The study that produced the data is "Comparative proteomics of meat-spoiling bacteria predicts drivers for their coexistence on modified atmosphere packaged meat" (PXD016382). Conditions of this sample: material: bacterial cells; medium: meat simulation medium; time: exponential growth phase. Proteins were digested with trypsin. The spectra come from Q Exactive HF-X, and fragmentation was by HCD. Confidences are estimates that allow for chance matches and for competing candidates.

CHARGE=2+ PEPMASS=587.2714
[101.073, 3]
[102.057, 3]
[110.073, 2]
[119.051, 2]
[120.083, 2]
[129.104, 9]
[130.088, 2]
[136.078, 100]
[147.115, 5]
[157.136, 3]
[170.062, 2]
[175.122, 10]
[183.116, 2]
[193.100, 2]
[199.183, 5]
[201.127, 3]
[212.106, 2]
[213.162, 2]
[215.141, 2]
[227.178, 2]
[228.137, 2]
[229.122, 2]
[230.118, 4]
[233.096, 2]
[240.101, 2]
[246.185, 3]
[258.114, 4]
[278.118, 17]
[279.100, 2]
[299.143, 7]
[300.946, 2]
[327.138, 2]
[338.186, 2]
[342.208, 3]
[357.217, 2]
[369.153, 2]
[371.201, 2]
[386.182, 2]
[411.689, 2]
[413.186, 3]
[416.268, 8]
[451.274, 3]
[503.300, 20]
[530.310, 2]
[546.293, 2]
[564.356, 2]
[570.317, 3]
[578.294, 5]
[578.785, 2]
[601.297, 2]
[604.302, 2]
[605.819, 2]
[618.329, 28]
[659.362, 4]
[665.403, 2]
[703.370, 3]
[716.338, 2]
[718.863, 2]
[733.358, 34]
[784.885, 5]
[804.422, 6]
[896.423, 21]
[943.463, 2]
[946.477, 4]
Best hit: GGYYDN[+0.9840]SGALR
Assignment confidence: 99%
Other candidates: n/a
Monoisotopic mass: 1172.5098 Da | Precursor error: +15.7 ppm | Explained intensity: 64% | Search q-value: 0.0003 | Measured neutral mass: 1172.528 Da
Peak assignments: y1 = 175.122; y4 = 416.268; y5 = 503.300; y6 = 618.329; y7 = 733.358; y8 = 896.423; b3 = 278.118; y6-NH3 = 601.297; y7-NH3 = 716.338; internal YD = 279.100; internal YY-CO = 299.143; internal YY = 327.138; immonium Y = 136.078